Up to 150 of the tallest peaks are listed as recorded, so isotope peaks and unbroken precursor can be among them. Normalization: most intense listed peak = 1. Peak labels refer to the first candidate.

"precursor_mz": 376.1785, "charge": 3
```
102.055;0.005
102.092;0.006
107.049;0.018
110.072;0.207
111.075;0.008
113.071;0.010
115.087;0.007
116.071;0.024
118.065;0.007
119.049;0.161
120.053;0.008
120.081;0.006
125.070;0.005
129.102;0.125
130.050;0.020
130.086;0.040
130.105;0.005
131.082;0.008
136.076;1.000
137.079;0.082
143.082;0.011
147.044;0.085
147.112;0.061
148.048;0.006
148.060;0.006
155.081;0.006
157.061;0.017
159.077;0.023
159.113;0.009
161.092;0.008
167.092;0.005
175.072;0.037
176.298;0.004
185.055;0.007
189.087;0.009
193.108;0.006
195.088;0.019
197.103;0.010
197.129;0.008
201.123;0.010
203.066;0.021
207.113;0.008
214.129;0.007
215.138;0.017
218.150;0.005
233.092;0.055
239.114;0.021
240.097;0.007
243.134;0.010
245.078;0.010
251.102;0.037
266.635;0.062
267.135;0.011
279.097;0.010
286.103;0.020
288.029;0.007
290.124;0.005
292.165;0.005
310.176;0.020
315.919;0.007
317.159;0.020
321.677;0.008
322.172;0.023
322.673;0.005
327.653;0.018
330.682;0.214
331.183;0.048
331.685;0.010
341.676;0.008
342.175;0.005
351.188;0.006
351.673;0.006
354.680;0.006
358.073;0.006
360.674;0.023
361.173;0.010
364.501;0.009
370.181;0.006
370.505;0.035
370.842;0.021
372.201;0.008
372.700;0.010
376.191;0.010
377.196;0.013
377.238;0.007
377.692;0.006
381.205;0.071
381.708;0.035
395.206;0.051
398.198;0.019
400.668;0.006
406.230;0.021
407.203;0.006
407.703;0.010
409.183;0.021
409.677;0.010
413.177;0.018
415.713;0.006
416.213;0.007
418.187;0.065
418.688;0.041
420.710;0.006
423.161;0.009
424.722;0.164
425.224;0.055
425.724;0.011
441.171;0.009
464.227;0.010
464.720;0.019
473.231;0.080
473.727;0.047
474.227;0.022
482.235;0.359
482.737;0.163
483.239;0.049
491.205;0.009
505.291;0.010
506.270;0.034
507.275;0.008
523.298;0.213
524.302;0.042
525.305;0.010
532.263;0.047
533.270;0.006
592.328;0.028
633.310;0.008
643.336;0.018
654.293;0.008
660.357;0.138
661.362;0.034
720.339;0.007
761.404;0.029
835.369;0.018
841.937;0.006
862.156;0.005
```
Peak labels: [(110.072, "H immonium"), (111.075, "H immonium M+1"), (129.102, "y1-H2O+"), (130.086, "y1-NH3+"), (130.105, "y1-H2O+ M+1"), (136.076, "Y immonium"), (137.079, "Y immonium M+1"), (147.112, "y1+"), (161.092, "int ST-CO"), (167.092, "int HG-CO"), (175.072, "int DS-CO"), (185.055, "int DS-H2O"), (189.087, "int ST"), (195.088, "int HG"), (203.066, "int DS"), (214.129, "int GR"), (239.114, "int TH"), (251.102, "a2+"), (279.097, "b2+"), (292.165, "y2-H2O+"), (310.176, "y2+"), (322.172, "y5-NH3++"), (322.673, "y5-NH3++ M+1"), (330.682, "y5++"), (331.183, "y5++ M+1"), (331.685, "y5++ M+2"), (351.188, "int HGR"), (370.181, "precursor-H2O+++"), (370.505, "precursor-NH3+++"), (370.842, "precursor-NH3+++ M+1"), (372.201, "y6-H2O++"), (381.205, "y6++"), (381.708, "y6++ M+1"), (400.668, "b7-NH3++"), (409.183, "b7++"), (415.713, "y7-H2O++"), (416.213, "y7-NH3++"), (424.722, "y7++"), (425.224, "y7++ M+1"), (425.724, "y7++ M+2"), (441.171, "int DSTH"), (473.231, "y8-H2O++"), (482.235, "y8++"), (482.737, "y8++ M+1"), (483.239, "y8++ M+2"), (505.291, "y4-H2O+"), (506.270, "y4-NH3+"), (507.275, "y4-NH3+ M+1"), (523.298, "y4+"), (524.302, "y4+ M+1"), (525.305, "y4+ M+2"), (643.336, "y5-NH3+"), (660.357, "y5+"), (661.362, "y5+ M+1"), (761.404, "y6+")]
Match: YDSTHGRYK (highly likely, 90%)
Explained intensity: 73%; Source protein: Glyceraldehyde-3-phosphate dehydrogenase, testis-specific (GAPDHS, O14556); Neutral mass: 1125.514 Da; Residues whose order the peaks leave open: G6-R7

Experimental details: Species: Homo sapiens. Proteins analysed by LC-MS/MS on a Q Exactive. Sample details: method: Q Exactive, LC-MS/MS. The digesting enzyme was trypsin. Fragmentation was carried out by HCD.